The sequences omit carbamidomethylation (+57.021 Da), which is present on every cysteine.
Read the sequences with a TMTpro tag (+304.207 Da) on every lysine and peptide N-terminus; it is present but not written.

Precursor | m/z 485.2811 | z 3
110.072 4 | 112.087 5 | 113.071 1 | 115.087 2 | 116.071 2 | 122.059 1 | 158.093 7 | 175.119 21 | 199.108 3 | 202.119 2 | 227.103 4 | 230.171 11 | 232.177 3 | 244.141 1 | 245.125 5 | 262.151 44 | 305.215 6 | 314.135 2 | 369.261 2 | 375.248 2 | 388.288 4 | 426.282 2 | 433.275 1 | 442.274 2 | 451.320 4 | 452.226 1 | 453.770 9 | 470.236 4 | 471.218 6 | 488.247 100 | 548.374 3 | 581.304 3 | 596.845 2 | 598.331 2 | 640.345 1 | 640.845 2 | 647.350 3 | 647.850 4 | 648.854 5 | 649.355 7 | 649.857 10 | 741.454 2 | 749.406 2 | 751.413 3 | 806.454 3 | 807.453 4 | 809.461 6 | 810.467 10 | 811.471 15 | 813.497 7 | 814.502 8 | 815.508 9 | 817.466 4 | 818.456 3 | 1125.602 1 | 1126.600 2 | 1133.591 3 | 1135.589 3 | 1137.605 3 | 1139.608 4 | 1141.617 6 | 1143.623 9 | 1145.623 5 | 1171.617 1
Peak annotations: y1+ +R 175.119; y2+ +S 262.151; y4+ +PE 488.247; b1++ +K 369.261; b2++ +N 426.282; b5++ +DPE 596.845; y1-NH3+ 158.093; y2-H2O+ 244.141; y2-NH3+ 245.125; y4-H2O+ 470.236; y4-NH3+ 471.218; PE-CO internal 199.108; PE internal 227.103; PES internal 314.135; Imm-R-NH3 112.087; tag ion 305.215
Sequences that fit:
1. KNDPESR, probability 98%
Formula: C49[13C]14H106N14[15N]4O20 | Error: +2.3 ppm | Explained intensity: 51% | Bonds covered: 5 of 6 | Residues the ladder does not order: P4-E5

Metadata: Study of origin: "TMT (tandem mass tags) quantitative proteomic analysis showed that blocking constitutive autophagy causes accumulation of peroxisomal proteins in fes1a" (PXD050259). Species: Arabidopsis thaliana. Sample conditions: material: seedlings; medium: MS solid medium. The protease here was trypsin. Measured on Q Exactive HF (HCD).